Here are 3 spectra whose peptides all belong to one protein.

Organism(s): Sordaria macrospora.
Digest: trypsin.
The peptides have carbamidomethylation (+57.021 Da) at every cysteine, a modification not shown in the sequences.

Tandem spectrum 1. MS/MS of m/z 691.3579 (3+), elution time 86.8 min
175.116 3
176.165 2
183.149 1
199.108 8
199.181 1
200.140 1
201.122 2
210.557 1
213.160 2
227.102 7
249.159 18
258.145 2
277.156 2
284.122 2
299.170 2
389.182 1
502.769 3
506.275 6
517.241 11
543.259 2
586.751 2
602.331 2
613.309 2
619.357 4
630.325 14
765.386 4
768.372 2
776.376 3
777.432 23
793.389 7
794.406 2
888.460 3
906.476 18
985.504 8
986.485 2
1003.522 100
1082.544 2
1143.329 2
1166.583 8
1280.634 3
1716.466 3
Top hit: LYPSFGQLYPEGTLMLSR
Match confidence: secure
Matched peaks:
ion	m/z
y1	175.116
int PE-CO	199.108
int LS	201.122
int PE	227.102
a2	249.159
b2	277.156
int PEG	284.122
int GQL	299.170
int PSFG	389.182
y4	506.275
int PSFGQ	517.241
y5-NH3	602.331
y5	619.357
int PSFGQL	630.325
b7-NH3	776.376
y7	777.432
b7	793.389
b8-H2O	888.460
b8	906.476
y9-H2O	985.504
y9-NH3	986.485
y9	1003.522
b10	1166.583

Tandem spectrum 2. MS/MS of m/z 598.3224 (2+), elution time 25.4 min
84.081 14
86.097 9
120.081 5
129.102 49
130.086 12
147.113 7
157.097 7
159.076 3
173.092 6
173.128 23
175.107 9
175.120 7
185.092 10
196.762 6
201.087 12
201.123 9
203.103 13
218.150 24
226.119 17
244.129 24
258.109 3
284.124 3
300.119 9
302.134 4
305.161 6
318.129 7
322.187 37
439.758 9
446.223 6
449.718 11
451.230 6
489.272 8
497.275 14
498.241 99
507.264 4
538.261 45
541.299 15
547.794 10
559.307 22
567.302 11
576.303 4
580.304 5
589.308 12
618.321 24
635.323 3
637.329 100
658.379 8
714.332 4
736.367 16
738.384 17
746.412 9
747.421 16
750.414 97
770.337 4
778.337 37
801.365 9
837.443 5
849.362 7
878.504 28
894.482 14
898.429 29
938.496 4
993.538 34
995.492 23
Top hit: TTDKLVSEFR
Match confidence: secure
Matched peaks:
ion	m/z
imm K-NH3	84.081
imm L/I	86.097
imm F	120.081
a2	175.107
y1	175.120
b2-H2O	185.092
b2	203.103
int DK	244.129
b3-H2O	300.119
y2-NH3	305.161
b3	318.129
y2	322.187
y7^2	439.758
b4	446.223
y3	451.230
y8^2	497.275
y4	538.261
b5-H2O	541.299
y9^2	547.794
b5	559.307
prec-H2O^2	589.308
y5	637.329
b6	658.379
y6	750.414
y7	878.504
y8	993.538

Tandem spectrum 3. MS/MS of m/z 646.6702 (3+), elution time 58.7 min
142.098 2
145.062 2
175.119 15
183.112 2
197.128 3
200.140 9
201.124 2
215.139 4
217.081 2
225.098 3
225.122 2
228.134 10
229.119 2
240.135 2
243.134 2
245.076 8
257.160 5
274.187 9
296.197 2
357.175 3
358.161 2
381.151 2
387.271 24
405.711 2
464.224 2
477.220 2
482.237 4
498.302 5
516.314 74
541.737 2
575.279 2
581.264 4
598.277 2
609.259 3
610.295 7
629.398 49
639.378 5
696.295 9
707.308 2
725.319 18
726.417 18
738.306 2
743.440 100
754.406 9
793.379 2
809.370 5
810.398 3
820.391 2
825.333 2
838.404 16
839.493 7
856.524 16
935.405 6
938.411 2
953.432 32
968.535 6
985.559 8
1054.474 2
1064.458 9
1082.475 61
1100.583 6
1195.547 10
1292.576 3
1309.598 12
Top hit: GSLSHQDLDELNIEIVR
Match confidence: secure
Matched peaks:
ion	m/z
b2	145.062
y1	175.119
int SL-H2O	183.112
int LN-CO	200.140
int SL	201.124
int EL-CO	215.139
int DE-CO	217.081
int SH	225.098
int EL-H2O	225.122
int LN	228.134
int DL	229.119
b3-H2O	240.135
int EL	243.134
int DE	245.076
y2-NH3	257.160
y2	274.187
int QDL	357.175
int LDE	358.161
int HQD	381.151
y3	387.271
b5-H2O	464.224
b9^2	477.220
b5	482.237
y4-H2O	498.302
y4	516.314
b10^2	541.737
b11^2	598.277
b6	610.295
y5	629.398
b7-H2O	707.308
b7	725.319
y6-NH3	726.417
y6	743.440
b8-H2O	820.391
b8	838.404
y7-NH3	839.493
y7	856.524
b9	953.432
y8-NH3	968.535
y8	985.559
a10	1054.474
b10-H2O	1064.458
b10	1082.475
y9	1100.583
b11	1195.547
b12-NH3	1292.576
b12	1309.598

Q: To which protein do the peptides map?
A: V-type proton ATPase subunit (SMACR_08273, A0A8S8ZSC8).

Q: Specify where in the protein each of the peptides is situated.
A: TTDKLVSEFR (70-79), GSLSHQDLDELNIEIVR (162-178), LYPSFGQLYPEGTLMLSR (240-257).

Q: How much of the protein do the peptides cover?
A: Coverage = 45/364 residues = 12%.